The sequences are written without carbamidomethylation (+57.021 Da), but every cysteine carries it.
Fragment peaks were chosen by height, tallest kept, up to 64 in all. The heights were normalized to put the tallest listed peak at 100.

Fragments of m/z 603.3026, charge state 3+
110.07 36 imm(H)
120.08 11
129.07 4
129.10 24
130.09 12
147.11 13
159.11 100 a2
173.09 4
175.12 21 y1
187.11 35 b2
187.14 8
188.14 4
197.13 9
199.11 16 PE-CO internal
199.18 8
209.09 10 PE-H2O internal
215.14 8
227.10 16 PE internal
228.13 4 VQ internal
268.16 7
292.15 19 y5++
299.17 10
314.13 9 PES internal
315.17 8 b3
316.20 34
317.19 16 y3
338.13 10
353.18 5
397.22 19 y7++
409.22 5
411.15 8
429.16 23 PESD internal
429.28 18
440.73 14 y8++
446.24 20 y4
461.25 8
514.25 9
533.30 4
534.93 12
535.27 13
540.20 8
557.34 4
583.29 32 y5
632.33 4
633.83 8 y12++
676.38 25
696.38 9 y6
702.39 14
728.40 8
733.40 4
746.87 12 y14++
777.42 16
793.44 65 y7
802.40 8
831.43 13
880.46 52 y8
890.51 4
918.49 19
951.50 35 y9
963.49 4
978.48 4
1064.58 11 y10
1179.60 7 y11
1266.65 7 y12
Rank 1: SVQPESDLASPIHEAAR picked at isotope +1 0.90
Modified residues: none | Elemental formula: C76H123N23O28 | Calculated monoisotopic mass: 1805.8908 Da | Share of listed intensity explained: 61% | Source protein: Ankyrin repeat and SOCS box protein 9 (ASB9, Q96DX5) | Residues: 127-143

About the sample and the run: The sample is from Homo sapiens. Note that fragmentation was by HCD.